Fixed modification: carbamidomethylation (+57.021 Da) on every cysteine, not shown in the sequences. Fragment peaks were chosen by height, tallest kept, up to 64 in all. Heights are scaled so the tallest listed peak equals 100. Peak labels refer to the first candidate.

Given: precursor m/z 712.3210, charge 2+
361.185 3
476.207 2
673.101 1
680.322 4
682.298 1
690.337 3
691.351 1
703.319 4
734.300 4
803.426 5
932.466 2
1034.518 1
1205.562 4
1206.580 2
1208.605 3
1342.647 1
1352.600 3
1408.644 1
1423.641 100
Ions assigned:
361.19,y3
476.21,y4
690.34,y5
803.43,y6
932.47,y7
1205.56,y10
1352.60,y11
734.30,b7
680.32,p-CH4SO 2+
703.32,p-H2O 2+
1423.64,p
Match: AM[+15.9949]GDTEIK[+86.0368]DGER 90%
Chemical formula: C56H94N16O25S; Calculated mass: 1422.6297 Da; Precursor error: -1.6 ppm; Share of listed intensity explained: 92%; Bonds covered: 7 of 11; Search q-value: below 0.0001; Protein's organism: Mus musculus; Residues the ladder does not order: G3-T5, G10-R12

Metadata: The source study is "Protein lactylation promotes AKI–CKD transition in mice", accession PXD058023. Taxonomy: Mus musculus. Recorded for this sample: material: kidney. Proteins were cut into peptides with trypsin. Acquired on timsTOF Pro. These are deconvoluted peaks, so an ion of higher charge, the precursor included, can appear at its 1+ m/z.